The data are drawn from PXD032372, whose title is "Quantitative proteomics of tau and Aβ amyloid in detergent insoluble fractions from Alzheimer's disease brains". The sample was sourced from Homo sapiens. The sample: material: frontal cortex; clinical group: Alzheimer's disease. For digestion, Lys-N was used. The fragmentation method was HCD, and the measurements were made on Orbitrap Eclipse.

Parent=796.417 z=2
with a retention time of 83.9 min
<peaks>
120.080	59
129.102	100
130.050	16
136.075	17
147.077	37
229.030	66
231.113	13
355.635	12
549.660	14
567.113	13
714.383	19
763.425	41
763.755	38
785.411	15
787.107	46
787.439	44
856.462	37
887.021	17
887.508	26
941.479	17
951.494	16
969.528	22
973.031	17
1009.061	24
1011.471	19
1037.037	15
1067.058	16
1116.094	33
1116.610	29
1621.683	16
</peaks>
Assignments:
m/z 147.08: y1 +Q
m/z 785.41: b7
m/z 856.46: b8 +A
m/z 969.53: b9 +I
m/z 1116.61: b10 +F
m/z 130.05: y1-NH3
m/z 714.38: b13-H2O²⁺
m/z 120.08: immonium F
Best hit: KSINDNIAIFTEVQ
Match probability: 90%
Close rivals: none
Mods: none; Elemental formula: C70H114N18O24; Theoretical neutral mass: 1590.8253 Da; Intensity explained: 27%; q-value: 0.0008; Taxon: Homo sapiens; Observed mass: 1590.819 Da